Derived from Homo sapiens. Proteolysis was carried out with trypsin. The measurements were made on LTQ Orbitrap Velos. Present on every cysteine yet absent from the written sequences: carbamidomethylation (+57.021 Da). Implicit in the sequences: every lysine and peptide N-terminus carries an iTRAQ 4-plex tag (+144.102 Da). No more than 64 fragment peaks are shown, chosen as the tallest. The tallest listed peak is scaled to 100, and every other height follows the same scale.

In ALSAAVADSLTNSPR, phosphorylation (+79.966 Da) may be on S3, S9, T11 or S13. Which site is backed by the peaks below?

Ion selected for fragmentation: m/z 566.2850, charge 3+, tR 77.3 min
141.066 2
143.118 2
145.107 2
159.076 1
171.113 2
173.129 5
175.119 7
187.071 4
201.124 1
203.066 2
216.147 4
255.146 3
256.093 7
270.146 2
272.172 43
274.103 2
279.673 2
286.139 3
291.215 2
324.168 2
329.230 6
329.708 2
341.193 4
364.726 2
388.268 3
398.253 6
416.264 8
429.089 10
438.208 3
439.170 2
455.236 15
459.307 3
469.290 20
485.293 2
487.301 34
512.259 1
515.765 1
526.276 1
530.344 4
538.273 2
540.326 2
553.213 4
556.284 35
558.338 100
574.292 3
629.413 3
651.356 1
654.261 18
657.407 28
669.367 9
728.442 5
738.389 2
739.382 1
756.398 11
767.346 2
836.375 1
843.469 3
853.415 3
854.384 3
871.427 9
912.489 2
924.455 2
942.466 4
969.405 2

A fit to y3 at 439.170 and y4 at 553.213 is obtained with S13 and not with T11. Modification at S13 explains y4 at 553.213, y5 at 654.261 and y6 at 767.346; modification at S9 does not. When tested against b4 at 487.301, b5 at 558.338 and b6 at 657.407, the placement at S13 holds and the placement at S3 does not. The modification is assigned to S13: ALSAAVADSLTNS(ph)PR.

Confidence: near certain, 99%
Assignments: SA-H2O internal at 141.07; AV-CO internal at 143.12; cleaved tag at 145.11; SA internal at 159.08; AV internal at 171.11; LS-CO internal at 173.13; y1 at 175.12; AD internal at 187.07; LS internal at 201.12; DS internal at 203.07; b1 at 216.15; y2-NH3 at 255.15; ADS-H2O internal at 256.09; y2 at 272.17; ADS internal at 274.10; VAD internal at 286.14; b2 at 329.23; y3-H3PO4 at 341.19; a3 at 388.27; b3-H2O at 398.25; b3 at 416.26; y3 at 439.17; y4-H3PO4 at 455.24; a4 at 459.31; b4-H2O at 469.29; b4 at 487.30; a5 at 530.34; b5-H2O at 540.33; y4 at 553.21; y5-H3PO4 at 556.28; b5 at 558.34; a6 at 629.41; y5 at 654.26; b6 at 657.41; y6-H3PO4 at 669.37; b7 at 728.44; y7-H3PO4 at 756.40; y6 at 767.35; b8 at 843.47; y7 at 854.38; y8-H3PO4 at 871.43; b9-H2O at 912.49; y9-H3PO4 at 942.47; y8 at 969.41